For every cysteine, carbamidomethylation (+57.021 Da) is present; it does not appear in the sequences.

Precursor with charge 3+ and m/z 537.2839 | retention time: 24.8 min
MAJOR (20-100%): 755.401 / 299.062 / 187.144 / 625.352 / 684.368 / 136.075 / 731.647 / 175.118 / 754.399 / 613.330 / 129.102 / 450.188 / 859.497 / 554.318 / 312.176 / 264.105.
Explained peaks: 175.118 (y1 +R), 312.176 (y2 +H), 554.318 (y3 +K[GG]), 625.352 (y4 +A), 754.399 (y5 +E), 613.330 (b5), 684.368 (b6 +A), 755.401 (b7 +A)
Peptide: IRDIDAATEAK[GG]HR
How sure: confident, 99%
Close rivals: none
Precursor mass error: -2.1 ppm | Intensity explained: 50% | Bond coverage: 8 of 12 | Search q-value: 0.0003 | From protein: Oxysterol-binding protein-related protein 9 (Osbpl9, A2A8Z1) | Precursor neutral mass: 1608.830 Da

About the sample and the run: The sample was sourced from Mus musculus. The sample: material: macrophages; treatment: interleukin-4; extract: K-ε-GG ubiquitin remnant peptide enrichment. Protease: trypsin. Fragmentation was carried out by HCD, with Q Exactive as the instrument.